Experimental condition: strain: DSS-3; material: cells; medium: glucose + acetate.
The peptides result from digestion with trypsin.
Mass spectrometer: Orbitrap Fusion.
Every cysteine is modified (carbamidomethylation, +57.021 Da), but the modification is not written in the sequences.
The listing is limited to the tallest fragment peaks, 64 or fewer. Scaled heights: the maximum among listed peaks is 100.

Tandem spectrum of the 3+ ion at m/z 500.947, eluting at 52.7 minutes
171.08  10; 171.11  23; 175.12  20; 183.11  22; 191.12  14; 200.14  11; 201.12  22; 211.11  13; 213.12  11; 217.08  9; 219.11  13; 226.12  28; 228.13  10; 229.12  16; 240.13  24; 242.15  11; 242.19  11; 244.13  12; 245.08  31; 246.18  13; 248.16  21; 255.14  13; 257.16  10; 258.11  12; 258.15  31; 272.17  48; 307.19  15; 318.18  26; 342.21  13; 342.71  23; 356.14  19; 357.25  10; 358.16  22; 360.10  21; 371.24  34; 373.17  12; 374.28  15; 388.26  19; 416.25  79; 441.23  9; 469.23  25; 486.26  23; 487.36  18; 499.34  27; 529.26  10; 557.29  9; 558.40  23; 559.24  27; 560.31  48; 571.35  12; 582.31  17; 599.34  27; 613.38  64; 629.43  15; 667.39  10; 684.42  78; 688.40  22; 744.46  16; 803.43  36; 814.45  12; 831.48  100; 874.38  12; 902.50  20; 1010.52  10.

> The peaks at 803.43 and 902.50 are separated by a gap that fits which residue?
The gap comes to 99.07. The residue that fits is valine (V), residue mass 99.07.

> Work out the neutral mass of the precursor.
The expression (m/z − 1.00728) × 3 evaluates to 1499.819 Da.

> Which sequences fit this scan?
KEDLLVDKGDLQK (very high, 99%)

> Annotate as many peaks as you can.
240.13 is b(2)-H2O+ | 257.16 is y(2)-H2O+ | 258.15 is b(2)+ | 356.14 is b(3)-NH3+ | 358.16 is internal EDL | 373.17 is b(3)+ | 388.26 is y(3)+ | 469.23 is b(4)-NH3+ | 486.26 is b(4)+ | 557.29 is b(10)++ | 560.31 is y(5)+ | 571.35 is a(5)+ | 582.31 is b(5)-NH3+ | 599.34 is b(5)+ | 688.40 is y(6)+ | 803.43 is y(7)+ | 902.50 is y(8)+
Probably co-isolated: GIFANKVPR (2+, m/z 501.30): 171.11 is b(2)+ | 175.12 is y(1)+ | 272.17 is y(2)+ | 318.18 is b(3)+ | 371.24 is y(3)+ | 499.34 is y(4)+ | 613.38 is y(5)+ | 684.42 is y(6)+ | 831.48 is y(7)+